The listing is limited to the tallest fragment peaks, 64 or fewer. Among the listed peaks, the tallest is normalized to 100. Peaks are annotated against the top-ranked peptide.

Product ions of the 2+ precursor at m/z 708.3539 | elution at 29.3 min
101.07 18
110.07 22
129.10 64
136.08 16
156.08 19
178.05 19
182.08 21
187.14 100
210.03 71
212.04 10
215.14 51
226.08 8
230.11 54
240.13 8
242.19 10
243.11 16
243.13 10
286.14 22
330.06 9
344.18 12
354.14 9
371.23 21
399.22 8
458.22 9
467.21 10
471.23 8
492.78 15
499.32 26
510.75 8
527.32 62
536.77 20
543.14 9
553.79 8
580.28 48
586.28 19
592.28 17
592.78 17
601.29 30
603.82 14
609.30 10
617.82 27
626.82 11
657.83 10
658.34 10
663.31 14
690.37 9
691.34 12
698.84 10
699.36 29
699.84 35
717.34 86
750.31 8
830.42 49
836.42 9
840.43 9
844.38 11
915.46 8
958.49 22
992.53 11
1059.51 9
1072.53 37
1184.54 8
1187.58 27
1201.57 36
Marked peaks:
y1 182.08
y5 580.28
y6 717.34
y7 830.42
y8 958.49
y9 1072.53
y9++ 536.77
y10 1201.57
y10++ 601.29
y11++ 657.83
b2 215.14
b3 344.18
b4 458.22
b5 586.28
b6 699.36
b7 836.42
b8 992.53
b10++ 553.79
b11++ 617.82
y8-NH3++ 471.23
y10-NH3 1184.54
y10-H2O++ 592.28
y10-NH3++ 592.78
b11-NH3++ 609.30
a2 187.14
p-NH3++ 699.84
internal-NQ 243.11
internal-LE 243.13
imm(Q) 101.07
imm(H) 110.07
imm(Y) 136.08
y11++ iso1 658.34
First choice: TLENQIHRGGQY
Estimated confidence: confident
Competing matches: none in contention
Monoisotopic mass: 1414.6953 Da; Precursor error: -1.5 ppm; Backbone bonds with an ion: 10 of 11; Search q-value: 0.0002; From protein: Synaptic vesicle glycoprotein 2A (SV2A, Q7L0J3); Residues whose order the peaks leave open: none

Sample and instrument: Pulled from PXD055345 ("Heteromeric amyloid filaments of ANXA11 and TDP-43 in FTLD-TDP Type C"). Taxonomy: Homo sapiens. Recorded for this sample: material: prefrontal cortex, sarkosyl-insoluble filament extract; clinical group: FTLD-TDP type C; extract: sarkosyl-insoluble, chymotrypsin digest; fraction: 1. Peptides were produced with chymotrypsin as the protease. The spectra come from Q Exactive Plus, and fragmentation was by HCD.